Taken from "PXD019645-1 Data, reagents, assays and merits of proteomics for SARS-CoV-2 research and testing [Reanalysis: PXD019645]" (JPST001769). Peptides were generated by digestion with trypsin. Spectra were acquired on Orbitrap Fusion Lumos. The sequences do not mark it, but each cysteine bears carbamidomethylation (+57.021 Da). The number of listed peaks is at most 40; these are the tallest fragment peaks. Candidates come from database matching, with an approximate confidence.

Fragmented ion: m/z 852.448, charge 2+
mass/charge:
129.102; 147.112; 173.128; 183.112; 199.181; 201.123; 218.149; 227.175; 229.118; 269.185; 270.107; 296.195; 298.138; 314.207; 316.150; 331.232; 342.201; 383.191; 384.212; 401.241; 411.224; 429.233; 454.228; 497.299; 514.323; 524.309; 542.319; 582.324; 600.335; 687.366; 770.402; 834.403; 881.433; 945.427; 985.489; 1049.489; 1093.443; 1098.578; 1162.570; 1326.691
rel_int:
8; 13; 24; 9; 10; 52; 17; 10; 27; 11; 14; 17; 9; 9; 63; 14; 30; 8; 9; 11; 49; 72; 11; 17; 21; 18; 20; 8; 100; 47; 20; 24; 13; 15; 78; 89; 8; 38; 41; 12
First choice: LSLDLLSQM(+15.99)SPGDLAK [99%]
Measured neutral mass: 1702.881 Da | Order not shown by the fragments: L1-S2, S7-Q8, P11-D13
Identified fragments: 600.335 = y(6) | 1049.489 = y(10) | 985.489 = y(10)-CH4SO | 429.233 = b(4) | 316.150 = int SLD | 201.123 = b(2) | 411.224 = b(4)-H2O | 687.366 = y(7) | 1162.570 = y(11) | 1098.578 = y(11)-CH4SO | 342.201 = int LDL | 229.118 = int LD | 834.403 = y(8) | 173.128 = a(2) | 514.323 = a(5) | 542.319 = b(5) | 770.402 = y(8)-CH4SO | 524.309 = b(5)-H2O | 218.149 = y(2) | 296.195 = b(3)-H2O | 945.427 = y(9)-NH3 | 331.232 = y(3) | 270.107 = int PGD | 147.112 = y(1) | 1326.691 = y(13)-CH4SO | 454.228 = int PGDLA | 401.241 = a(4) | 227.175 = int LL | 199.181 = int LL-CO | 298.138 = int SLD-H2O | 183.112 = b(2)-H2O | 314.207 = b(3) | 129.102 = y(1)-H2O | 582.324 = y(6)-H2O | 383.191 = int PGDL